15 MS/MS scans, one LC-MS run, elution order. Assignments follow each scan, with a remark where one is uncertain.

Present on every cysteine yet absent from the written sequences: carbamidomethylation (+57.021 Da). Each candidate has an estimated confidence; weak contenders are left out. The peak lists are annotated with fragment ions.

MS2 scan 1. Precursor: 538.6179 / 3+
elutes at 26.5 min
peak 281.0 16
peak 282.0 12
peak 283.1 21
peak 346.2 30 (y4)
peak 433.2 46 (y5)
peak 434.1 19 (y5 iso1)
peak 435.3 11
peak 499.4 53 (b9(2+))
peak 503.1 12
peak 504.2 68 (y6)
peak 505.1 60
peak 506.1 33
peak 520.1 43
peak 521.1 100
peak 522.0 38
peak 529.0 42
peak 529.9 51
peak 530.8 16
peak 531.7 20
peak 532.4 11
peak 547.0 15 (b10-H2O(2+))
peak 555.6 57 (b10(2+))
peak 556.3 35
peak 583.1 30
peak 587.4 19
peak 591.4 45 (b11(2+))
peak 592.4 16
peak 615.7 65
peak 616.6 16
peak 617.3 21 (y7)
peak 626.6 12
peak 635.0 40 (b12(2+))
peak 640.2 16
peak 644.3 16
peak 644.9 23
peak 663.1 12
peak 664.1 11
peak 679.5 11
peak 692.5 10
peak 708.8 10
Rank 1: LREQGVDAQIASGGGR (prob. 0.90)
Formula: C65H112N24O24

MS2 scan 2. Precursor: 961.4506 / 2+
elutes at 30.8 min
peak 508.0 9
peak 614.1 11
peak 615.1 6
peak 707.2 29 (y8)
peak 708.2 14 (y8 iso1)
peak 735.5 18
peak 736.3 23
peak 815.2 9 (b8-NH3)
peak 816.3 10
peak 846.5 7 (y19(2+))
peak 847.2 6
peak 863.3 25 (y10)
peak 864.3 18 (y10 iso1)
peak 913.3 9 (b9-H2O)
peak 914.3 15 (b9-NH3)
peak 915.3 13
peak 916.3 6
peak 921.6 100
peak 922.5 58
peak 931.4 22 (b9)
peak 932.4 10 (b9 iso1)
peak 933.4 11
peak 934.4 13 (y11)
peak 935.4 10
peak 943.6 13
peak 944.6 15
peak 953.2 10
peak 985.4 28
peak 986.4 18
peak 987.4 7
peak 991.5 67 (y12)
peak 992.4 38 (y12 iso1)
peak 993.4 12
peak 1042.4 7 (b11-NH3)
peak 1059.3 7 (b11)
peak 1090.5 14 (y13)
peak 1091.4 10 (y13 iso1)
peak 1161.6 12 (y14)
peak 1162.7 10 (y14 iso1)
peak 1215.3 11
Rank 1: MVGENTEAVGAGVGGGTSSNK (prob. 0.90)
Formula: C76H128N24O32S

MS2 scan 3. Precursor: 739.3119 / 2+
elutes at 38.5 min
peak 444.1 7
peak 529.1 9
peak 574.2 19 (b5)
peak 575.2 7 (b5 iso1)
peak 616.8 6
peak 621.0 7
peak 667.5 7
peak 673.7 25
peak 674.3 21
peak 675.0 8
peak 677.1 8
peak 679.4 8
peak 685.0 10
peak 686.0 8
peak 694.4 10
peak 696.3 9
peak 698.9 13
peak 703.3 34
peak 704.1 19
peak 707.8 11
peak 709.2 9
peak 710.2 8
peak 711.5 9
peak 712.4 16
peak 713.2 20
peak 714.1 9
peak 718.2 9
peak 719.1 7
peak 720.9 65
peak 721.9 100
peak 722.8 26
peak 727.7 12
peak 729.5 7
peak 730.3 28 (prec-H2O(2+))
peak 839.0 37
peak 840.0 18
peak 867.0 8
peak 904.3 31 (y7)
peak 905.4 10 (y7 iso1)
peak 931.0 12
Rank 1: MPTEDPTDEEWK (prob. 0.90)
Formula: C63H92N14O25S

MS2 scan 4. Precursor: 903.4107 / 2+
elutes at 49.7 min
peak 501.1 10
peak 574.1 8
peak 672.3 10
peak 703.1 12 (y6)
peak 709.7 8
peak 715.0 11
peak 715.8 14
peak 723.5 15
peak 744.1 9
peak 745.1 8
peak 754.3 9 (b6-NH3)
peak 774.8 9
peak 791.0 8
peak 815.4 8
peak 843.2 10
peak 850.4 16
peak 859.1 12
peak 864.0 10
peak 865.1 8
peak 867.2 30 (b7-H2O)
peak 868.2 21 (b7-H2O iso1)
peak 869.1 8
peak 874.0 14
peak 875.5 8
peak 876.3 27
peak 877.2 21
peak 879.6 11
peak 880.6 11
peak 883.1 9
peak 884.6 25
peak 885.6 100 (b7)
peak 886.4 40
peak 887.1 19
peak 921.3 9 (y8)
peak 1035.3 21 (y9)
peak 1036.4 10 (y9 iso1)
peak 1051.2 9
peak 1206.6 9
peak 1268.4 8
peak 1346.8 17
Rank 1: WVEENINSMDENGIR (prob. 0.60)

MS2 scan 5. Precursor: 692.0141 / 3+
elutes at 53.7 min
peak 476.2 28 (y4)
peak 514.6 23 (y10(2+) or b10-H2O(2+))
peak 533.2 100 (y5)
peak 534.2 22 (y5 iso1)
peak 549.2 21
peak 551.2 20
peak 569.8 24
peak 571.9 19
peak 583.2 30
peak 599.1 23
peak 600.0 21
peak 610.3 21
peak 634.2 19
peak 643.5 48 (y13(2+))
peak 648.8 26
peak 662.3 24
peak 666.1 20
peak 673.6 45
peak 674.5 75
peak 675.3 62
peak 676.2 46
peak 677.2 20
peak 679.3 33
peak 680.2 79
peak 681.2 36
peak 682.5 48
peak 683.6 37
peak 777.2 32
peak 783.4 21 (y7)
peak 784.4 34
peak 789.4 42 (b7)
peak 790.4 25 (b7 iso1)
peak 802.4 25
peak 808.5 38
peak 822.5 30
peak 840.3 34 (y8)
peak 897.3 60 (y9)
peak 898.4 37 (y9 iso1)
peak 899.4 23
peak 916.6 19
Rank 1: YKDGVLIAADMGGSYGSTLR (prob. 0.90)
Formula: C90H144N24O30S

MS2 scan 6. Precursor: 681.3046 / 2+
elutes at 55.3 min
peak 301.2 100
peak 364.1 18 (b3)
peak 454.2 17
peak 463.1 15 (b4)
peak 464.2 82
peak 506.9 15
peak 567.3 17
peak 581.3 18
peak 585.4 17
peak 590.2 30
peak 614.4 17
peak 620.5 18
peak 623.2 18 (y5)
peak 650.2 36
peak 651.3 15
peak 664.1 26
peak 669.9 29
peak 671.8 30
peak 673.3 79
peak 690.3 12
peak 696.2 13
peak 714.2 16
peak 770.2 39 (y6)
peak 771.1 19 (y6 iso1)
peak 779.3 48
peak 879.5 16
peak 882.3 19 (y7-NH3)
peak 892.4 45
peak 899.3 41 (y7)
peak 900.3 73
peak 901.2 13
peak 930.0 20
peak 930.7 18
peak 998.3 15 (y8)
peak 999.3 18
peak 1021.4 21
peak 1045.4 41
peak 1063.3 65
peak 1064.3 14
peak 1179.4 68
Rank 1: YAEVEFDFEGR (prob. 0.90)
Formula: C62H84N14O21

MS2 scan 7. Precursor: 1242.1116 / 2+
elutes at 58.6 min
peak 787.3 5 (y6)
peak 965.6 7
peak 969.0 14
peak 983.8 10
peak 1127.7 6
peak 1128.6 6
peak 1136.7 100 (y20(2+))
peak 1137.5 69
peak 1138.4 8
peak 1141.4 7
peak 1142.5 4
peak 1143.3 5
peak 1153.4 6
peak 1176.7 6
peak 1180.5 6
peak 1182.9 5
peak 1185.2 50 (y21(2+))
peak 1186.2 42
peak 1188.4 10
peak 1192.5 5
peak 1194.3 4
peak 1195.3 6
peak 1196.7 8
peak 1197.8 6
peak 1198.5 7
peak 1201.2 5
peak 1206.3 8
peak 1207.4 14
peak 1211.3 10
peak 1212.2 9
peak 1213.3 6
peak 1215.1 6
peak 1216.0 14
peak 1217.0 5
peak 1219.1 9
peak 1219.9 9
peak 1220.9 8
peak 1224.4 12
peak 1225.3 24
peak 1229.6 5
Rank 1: NPPPQVQTTEYSGPSLSYYINK (prob. 0.60)

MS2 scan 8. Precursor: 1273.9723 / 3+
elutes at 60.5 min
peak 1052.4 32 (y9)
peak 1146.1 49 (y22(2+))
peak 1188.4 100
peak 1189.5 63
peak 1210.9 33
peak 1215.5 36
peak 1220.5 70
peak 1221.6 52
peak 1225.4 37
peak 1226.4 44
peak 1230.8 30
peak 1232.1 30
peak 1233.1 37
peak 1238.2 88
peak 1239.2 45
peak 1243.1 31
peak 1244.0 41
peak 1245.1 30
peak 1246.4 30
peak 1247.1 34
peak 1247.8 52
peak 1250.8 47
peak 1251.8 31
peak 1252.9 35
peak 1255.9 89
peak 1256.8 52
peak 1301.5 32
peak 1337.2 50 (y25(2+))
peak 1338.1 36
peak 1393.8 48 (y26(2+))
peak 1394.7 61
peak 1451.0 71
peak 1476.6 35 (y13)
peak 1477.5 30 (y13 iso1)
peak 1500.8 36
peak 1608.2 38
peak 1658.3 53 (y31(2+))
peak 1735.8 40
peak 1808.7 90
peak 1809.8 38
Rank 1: EAASFTSQVIIMNHPGQIGAGYAPVLDCHTSHIAVK (prob. 0.60)

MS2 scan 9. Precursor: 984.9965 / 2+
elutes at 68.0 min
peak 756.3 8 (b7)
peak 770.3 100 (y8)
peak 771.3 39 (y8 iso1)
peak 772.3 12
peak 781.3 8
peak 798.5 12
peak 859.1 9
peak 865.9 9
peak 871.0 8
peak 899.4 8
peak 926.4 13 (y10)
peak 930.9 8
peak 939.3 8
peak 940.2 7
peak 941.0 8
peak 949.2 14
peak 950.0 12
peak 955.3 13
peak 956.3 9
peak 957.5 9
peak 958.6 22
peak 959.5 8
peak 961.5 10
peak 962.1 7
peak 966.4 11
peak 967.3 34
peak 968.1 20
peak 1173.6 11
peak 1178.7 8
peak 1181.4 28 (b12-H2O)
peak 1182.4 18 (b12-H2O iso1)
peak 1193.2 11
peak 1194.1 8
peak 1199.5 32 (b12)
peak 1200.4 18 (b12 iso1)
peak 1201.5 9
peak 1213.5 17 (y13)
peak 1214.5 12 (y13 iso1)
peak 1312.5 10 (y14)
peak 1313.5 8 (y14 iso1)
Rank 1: GWDQGIVGTEGVPPMLAGGK (prob. 0.90)
Formula: C87H137N23O27S

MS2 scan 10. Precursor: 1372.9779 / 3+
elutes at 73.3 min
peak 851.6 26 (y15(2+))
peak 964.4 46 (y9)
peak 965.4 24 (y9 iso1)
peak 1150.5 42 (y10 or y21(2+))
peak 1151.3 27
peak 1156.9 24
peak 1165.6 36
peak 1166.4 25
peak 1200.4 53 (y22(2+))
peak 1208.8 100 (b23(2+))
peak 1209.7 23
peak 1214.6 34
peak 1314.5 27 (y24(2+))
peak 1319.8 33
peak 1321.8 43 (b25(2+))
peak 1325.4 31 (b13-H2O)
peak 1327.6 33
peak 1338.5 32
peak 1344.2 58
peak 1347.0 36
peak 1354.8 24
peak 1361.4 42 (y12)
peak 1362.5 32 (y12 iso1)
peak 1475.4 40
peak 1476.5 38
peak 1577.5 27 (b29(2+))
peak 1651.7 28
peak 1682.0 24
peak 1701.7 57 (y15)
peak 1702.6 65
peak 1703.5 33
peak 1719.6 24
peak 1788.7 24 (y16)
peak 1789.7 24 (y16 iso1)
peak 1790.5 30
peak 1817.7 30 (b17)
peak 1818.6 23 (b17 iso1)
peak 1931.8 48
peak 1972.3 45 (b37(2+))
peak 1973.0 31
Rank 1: AYASNMGGYKNEGFVEVLAAQQSPENPNWFQGTADAVR (prob. 0.90)
Formula: C181H266N50O59S

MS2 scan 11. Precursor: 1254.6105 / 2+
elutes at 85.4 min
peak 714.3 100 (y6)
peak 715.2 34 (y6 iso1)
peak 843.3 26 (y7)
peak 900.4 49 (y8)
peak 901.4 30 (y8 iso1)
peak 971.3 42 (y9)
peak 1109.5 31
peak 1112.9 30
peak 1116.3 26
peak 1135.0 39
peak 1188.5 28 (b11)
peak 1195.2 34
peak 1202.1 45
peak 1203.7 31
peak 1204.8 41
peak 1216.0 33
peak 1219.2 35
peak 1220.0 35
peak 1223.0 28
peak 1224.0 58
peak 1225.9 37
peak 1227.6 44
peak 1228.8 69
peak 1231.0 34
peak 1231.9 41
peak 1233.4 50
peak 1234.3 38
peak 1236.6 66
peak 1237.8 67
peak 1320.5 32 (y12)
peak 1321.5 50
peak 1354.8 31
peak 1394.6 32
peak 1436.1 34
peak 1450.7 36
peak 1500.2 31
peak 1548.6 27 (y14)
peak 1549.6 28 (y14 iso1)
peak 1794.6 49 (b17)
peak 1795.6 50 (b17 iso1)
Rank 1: SSIEEAMVIVEGYEAGEPIDLEK (prob. 0.90)
Formula: C109H174N24O41S

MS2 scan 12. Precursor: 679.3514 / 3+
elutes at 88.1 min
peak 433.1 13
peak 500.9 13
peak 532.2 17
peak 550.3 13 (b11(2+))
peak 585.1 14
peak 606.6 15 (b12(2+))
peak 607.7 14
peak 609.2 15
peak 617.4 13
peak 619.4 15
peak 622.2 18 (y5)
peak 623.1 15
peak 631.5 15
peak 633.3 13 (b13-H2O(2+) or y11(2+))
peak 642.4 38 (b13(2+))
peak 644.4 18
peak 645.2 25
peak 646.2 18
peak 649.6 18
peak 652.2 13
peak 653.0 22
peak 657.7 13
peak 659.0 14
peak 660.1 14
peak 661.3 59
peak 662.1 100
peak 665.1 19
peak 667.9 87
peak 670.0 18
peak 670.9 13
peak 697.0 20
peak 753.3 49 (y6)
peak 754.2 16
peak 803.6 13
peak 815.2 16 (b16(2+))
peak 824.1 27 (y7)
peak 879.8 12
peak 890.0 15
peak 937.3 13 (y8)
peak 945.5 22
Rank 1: ELANSAGEDVILAMNTFIK (prob. 0.90)
Formula: C89H146N22O30S

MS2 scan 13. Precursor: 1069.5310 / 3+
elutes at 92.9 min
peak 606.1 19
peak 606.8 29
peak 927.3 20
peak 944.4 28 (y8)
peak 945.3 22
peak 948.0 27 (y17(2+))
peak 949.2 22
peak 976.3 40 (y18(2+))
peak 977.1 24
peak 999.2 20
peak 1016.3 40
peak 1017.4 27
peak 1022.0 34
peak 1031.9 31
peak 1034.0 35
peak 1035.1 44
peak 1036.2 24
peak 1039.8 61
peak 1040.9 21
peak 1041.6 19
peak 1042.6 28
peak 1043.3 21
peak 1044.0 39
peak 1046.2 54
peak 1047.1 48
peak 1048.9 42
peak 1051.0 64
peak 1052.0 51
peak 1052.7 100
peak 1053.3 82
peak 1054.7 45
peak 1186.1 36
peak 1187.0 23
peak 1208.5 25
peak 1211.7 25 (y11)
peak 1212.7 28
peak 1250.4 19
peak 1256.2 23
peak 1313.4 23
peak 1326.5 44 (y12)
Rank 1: QMVTMFGMSELGPWALTDPAVQQSDVVLR (prob. 0.60)

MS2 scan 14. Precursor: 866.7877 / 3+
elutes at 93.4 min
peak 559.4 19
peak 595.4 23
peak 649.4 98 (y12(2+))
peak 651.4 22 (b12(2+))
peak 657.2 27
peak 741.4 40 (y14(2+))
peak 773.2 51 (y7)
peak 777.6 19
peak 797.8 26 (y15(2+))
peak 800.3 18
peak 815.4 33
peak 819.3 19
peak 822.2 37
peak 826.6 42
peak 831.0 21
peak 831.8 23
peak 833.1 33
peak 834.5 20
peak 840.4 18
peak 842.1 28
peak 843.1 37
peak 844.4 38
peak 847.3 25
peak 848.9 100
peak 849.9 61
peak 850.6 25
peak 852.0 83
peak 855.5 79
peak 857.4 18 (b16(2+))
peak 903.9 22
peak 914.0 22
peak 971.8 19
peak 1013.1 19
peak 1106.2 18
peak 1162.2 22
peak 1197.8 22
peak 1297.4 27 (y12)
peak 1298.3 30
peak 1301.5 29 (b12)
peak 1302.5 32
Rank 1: VCCLGLTSLLALPADQLPMEALGR (prob. 0.60)

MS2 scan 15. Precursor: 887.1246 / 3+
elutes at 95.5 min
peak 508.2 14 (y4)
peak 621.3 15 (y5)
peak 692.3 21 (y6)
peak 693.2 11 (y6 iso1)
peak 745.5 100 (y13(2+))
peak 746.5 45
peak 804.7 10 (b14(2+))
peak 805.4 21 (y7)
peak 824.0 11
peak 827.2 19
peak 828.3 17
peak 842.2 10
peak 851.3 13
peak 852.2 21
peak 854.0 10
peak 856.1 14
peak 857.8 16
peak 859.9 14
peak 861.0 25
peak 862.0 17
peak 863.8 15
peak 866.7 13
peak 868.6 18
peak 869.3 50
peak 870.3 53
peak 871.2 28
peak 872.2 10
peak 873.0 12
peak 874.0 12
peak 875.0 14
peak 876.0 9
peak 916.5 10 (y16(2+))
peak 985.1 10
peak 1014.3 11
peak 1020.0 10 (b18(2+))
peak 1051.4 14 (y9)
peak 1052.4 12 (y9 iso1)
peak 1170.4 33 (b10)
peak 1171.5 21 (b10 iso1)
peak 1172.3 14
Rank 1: DKEDILNWGVPNNIDMIALSFVR (prob. 0.90)
Formula: C119H187N31O36S

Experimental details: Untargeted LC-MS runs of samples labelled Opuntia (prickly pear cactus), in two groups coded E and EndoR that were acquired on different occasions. Protease for the digest: trypsin. Dissociation method: CID. Fragments were measured at unit resolution, so match them within 0.5 m/z.